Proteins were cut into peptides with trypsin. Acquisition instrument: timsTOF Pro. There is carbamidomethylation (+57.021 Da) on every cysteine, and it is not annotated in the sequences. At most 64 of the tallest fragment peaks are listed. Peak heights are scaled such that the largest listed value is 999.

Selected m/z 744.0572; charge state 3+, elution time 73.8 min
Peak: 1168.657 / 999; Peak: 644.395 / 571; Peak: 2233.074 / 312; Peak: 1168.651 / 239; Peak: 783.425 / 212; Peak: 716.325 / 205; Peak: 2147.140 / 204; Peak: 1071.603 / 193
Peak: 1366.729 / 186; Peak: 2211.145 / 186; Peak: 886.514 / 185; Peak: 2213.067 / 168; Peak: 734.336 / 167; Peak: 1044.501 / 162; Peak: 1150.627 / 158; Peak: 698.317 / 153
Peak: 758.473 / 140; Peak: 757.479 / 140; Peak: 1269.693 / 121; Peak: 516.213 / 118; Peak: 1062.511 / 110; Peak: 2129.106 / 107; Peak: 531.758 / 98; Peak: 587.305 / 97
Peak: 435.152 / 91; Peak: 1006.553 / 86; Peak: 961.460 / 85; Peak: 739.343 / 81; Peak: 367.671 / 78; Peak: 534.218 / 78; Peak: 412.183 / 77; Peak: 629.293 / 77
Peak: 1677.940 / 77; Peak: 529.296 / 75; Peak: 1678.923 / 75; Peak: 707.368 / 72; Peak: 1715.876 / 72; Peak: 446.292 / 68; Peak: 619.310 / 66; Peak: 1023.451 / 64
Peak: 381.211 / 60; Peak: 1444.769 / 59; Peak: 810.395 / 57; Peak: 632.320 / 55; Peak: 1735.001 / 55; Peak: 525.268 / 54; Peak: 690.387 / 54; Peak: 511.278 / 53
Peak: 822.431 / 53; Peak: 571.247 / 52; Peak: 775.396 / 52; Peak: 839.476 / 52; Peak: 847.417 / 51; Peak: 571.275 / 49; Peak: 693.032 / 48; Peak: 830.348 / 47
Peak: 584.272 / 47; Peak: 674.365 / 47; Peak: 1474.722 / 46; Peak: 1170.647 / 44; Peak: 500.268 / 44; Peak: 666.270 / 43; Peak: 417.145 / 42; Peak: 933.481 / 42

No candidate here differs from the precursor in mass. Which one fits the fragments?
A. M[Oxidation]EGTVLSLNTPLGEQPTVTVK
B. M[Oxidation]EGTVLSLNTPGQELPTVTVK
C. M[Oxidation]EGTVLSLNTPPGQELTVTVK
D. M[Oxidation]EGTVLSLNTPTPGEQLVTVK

B; M[Oxidation]EGTVLSLNTPGQELPTVTVK. b and y ions that find a matching peak: 11 for A, 13 for B, 10 for C and 10 for D.

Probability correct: 99%
Assigned peaks:
446.29  y4
644.40  y6
757.48  y7
886.51  y8
1071.60  y10
1168.66  y11
1269.69  y12
435.15  b4
534.22  b5
734.34  b7
847.42  b8
961.46  b9
1062.51  b10
1150.63  y11-H2O
1366.73  y13-NH3
783.43  y15-H2O++
1678.92  y16-H2O
417.15  b4-H2O
516.21  b5-H2O
629.29  b6-H2O
716.33  b7-H2O
1044.50  b10-H2O
412.18  int. PGQE
525.27  int. PGQEL